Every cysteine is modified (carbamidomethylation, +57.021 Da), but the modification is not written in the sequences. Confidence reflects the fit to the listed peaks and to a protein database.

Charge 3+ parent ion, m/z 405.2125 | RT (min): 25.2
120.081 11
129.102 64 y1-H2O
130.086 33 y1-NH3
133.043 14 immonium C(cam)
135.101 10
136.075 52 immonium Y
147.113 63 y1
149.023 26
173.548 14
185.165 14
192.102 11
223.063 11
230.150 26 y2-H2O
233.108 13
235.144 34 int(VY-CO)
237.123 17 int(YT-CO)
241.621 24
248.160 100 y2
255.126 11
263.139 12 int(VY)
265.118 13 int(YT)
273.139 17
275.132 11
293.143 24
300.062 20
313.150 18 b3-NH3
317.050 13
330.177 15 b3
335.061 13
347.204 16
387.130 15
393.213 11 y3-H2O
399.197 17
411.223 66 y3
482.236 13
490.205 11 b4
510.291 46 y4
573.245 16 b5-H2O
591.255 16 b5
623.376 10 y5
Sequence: KSNCTLVYTK [near certain]
Modified residues: only the fixed ones | Elemental formula: C52H88N14O17S | Precursor error: -1.3 ppm | Intensity explained: 68% | Backbone bonds with an ion: 7 of 9 | Precursor neutral mass: 1212.616 Da | Order taken from the database: K1-N3

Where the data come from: Digest: trypsin. Acquired on Orbitrap Fusion.